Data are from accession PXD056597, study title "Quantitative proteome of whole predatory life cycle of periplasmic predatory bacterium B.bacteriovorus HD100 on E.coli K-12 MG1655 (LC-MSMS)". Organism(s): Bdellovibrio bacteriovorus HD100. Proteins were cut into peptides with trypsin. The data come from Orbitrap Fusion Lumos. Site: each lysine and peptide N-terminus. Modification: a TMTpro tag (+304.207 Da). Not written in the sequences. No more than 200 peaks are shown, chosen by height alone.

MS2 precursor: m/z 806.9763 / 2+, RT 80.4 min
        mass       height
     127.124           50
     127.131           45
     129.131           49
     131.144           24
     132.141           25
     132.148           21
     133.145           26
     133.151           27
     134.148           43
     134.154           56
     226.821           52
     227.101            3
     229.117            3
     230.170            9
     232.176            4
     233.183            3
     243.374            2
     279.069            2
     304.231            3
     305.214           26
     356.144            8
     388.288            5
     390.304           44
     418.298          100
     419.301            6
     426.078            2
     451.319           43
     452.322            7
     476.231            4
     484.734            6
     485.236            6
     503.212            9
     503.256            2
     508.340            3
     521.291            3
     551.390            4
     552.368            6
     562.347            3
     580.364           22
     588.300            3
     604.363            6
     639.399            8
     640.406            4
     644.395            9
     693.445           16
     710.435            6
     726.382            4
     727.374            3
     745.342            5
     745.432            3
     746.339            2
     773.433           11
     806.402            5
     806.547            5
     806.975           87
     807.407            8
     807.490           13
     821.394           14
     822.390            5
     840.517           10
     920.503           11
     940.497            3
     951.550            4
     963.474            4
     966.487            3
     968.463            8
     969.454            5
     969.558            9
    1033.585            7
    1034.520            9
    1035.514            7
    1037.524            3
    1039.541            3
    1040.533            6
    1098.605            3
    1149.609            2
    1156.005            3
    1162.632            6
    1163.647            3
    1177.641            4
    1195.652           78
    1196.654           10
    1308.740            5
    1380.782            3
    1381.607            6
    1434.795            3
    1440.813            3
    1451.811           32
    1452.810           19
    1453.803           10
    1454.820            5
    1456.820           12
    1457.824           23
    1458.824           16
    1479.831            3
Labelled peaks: 127.124 reporter, 127.131 reporter, 129.131 reporter, 131.144 reporter, 132.141 reporter, 132.148 reporter, 133.145 reporter, 133.151 reporter, 134.148 reporter, 134.154 reporter, 227.101 PE internal, 305.214 tag ion, 356.144 PEE internal, 390.304 a1, 418.298 b1, 419.301 b1 M+1, 451.319 y1, 452.322 y1 M+1, 503.212 PEEF internal, 562.347 y2-H2O, 580.364 y2, 644.395 b3, 693.445 y3, 745.342 PEEFLE internal, 746.339 PEEFLE internal M+1, 773.433 b4, 806.975 prec^2, 840.517 y4, 920.503 b5, 951.550 y5-H2O, 969.558 y5, 1033.585 b6, 1098.605 y6, 1162.632 b7, 1177.641 y7-H2O, 1195.652 y7, 1196.654 y7 M+1
Best hit: LPEEFLEK
Estimated confidence: 99%
Mods: only the fixed ones; Monoisotopic mass: 1611.9369 Da; Error: +0.7 ppm; Matched intensity: 69%; Bonds covered: 7 of 7; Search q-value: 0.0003; Neutral mass: 1611.938 Da; Order taken from the database: none